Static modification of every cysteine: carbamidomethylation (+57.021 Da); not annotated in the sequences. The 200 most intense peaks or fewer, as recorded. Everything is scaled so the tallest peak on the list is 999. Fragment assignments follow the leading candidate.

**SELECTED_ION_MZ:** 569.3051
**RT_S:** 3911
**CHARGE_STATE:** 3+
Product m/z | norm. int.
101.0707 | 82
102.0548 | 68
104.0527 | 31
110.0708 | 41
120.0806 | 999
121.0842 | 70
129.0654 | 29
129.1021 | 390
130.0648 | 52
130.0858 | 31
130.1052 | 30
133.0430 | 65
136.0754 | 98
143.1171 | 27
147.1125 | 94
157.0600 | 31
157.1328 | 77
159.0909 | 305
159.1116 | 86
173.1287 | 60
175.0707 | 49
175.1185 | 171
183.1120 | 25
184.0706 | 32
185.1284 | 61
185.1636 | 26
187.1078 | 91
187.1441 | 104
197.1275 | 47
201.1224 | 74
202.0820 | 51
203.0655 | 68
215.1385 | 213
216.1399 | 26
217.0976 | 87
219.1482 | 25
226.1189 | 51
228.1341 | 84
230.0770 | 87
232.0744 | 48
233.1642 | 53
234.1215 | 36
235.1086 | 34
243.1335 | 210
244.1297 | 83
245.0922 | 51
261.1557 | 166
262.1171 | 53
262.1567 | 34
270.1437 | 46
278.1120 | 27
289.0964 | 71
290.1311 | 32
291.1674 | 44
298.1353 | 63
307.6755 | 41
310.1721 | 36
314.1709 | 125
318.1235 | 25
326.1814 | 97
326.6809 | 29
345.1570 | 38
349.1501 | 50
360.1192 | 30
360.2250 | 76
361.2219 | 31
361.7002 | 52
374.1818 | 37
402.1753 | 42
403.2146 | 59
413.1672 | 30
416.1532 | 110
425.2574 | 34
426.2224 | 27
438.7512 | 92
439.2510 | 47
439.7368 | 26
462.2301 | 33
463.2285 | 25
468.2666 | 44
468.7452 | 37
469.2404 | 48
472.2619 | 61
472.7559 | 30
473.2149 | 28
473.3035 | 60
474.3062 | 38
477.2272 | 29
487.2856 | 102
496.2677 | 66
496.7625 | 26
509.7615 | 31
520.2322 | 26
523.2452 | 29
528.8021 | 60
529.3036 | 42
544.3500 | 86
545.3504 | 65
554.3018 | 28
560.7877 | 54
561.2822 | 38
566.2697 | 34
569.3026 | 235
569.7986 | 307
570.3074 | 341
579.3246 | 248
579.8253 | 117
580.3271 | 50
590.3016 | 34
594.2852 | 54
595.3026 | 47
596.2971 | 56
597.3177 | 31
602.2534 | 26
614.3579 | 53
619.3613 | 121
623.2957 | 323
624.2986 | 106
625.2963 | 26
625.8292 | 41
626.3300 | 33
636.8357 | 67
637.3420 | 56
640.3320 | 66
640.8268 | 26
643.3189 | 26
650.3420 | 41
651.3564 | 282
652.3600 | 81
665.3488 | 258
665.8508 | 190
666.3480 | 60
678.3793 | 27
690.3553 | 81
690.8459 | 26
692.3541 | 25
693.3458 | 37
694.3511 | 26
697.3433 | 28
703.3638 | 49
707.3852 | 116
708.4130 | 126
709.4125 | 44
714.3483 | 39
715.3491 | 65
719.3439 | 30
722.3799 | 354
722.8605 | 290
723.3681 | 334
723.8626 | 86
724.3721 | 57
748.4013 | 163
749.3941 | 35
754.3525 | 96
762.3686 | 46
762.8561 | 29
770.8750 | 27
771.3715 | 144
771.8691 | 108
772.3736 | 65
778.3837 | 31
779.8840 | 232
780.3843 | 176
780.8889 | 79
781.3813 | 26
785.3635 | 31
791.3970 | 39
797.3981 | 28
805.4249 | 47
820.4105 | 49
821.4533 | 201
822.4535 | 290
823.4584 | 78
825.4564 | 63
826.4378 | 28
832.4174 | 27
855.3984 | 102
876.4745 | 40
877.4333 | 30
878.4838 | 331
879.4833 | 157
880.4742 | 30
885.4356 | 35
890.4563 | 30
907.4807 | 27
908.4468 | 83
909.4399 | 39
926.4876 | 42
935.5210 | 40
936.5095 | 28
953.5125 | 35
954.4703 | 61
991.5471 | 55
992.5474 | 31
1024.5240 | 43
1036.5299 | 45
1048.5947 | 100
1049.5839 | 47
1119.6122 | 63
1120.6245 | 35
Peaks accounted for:
Imm-E 102.0548
Imm-H 110.0708
Imm-C(cam) 133.0430
y1 175.1185
a2 215.1385
a2 iso1 216.1399
b2 243.1335
b3 314.1709
y5 2+ 326.1814
y5 2+ iso1 326.6809
y6 2+ 361.7002
y3 425.2574
y9-H2O 2+ 487.2856
y4 554.3018
p 3+ 569.3026
y12 2+ 640.3320
y5 651.3564
y5 iso1 652.3600
b7 715.3491
y8 878.4838
y8 iso1 879.4833
y10 1048.5947
Best match: IEAICAGIGVAPEHIR
ID confidence: confident
Not ruled out: nothing close
Modified residues: only the fixed ones
Precursor error: -2.7 ppm
Bonds covered: 11 of 15
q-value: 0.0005

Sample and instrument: Digestion: trypsin. Recorded with HCD fragmentation (instrument: Orbitrap Exploris 480).